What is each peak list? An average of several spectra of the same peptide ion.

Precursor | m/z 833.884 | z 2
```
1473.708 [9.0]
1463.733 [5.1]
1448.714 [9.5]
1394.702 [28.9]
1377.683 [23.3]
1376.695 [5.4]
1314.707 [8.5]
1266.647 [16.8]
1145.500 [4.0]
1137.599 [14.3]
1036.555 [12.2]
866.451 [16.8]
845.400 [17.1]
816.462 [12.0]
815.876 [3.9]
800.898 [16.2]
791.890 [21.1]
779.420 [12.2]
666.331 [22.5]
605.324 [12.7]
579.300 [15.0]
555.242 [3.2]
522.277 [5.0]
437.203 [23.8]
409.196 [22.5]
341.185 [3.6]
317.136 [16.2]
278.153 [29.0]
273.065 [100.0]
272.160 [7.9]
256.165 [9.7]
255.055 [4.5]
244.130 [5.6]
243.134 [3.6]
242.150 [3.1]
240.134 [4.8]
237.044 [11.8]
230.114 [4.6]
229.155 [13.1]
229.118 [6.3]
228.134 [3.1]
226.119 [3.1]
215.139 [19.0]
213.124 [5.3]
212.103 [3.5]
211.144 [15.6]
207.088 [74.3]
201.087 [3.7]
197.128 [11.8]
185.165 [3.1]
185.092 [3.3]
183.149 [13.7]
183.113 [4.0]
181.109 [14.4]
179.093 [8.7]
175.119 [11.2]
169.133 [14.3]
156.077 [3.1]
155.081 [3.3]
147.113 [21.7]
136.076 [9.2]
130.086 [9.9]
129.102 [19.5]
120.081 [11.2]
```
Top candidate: HC[Dioxidation]QETGLSLSGLMMK (99%)
Chemical formula: C67H115N19O24S3; Calculated monoisotopic mass: 1665.7524 Da; Bonds covered: 12 of 14; Organism: Escherichia coli
Peaks accounted for: 129.102 (y1-H2O); 130.086 (y1-NH3); 147.113 (y1); 255.055 (b2-H2O); 272.160 (internal TGL); 273.065 (b2); 278.153 (y2); 409.196 (y3); 522.277 (y4); 579.300 (y5); 666.331 (y6); 779.420 (y7); 866.451 (y8); 1036.555 (y10); 1137.599 (y11); 1145.500 (b11); 1266.647 (y12); 1376.695 (y13-H2O); 1377.683 (y13-NH3); 1394.702 (y13)

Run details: Species: Escherichia coli. Tandem mass spectra were obtained by HCD.